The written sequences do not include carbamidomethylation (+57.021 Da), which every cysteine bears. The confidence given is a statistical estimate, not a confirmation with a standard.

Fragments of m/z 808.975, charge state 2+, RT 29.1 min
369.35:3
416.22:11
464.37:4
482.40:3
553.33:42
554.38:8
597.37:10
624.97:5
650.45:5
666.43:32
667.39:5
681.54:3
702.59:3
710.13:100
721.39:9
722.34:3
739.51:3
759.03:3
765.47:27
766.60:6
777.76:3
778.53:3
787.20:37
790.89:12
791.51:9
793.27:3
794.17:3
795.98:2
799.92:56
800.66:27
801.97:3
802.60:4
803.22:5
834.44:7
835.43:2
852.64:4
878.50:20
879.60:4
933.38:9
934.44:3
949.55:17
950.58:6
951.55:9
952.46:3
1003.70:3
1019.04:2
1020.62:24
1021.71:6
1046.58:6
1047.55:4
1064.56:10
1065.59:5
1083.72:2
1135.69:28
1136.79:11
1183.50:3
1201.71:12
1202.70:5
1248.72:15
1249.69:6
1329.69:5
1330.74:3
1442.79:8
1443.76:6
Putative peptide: TPGLIDAALVLHQLR (almost certain)
Modified residues: none; Theoretical neutral mass: 1615.9410 Da; Cleavages seen: 13 of 14; Stretches of unproven order: T1-P2
Fragment ions: y3 at 416.22, y4 at 553.33, y5 at 666.43, y6 at 765.47, y7 at 878.50, y8 at 949.55, y9 at 1020.62, y10 at 1135.69, y11 at 1248.72, y11 2+ at 624.97, y12 2+ at 681.54, y13 2+ at 710.13, b4 at 369.35, b5 at 482.40, b6 at 597.37, b8 at 739.51, b10 at 951.55, b11 at 1064.56, b12 at 1201.71, b13 at 1329.69, b14 at 1442.79, b5-H2O at 464.37, b7-H2O at 650.45, b8-H2O at 721.39, b9-H2O at 834.44, b10-H2O at 933.38, b11-H2O at 1046.58, prec-H2O 2+ at 799.92, y4 M+1 at 554.38, y5 M+1 at 667.39, b8-H2O M+1 at 722.34, y6 M+1 at 766.60, b9-H2O M+1 at 835.43, y7 M+1 at 879.60, b10-H2O M+1 at 934.44, y8 M+1 at 950.58, b10 M+1 at 952.46, y9 M+1 at 1021.71, b11-H2O M+1 at 1047.55, b11 M+1 at 1065.59, y10 M+1 at 1136.79, b12 M+1 at 1202.70, y11 M+1 at 1249.69, b13 M+1 at 1330.74, b14 M+1 at 1443.76

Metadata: Sample species: Doryteuthis pealeii. Experimental condition: extract: SDS-PAGE in-gel tryptic digest. Proteolytic enzyme: trypsin. Note that the data were acquired on LTQ Orbitrap with CID fragmentation. Fragment m/z values are accurate only to about 0.5.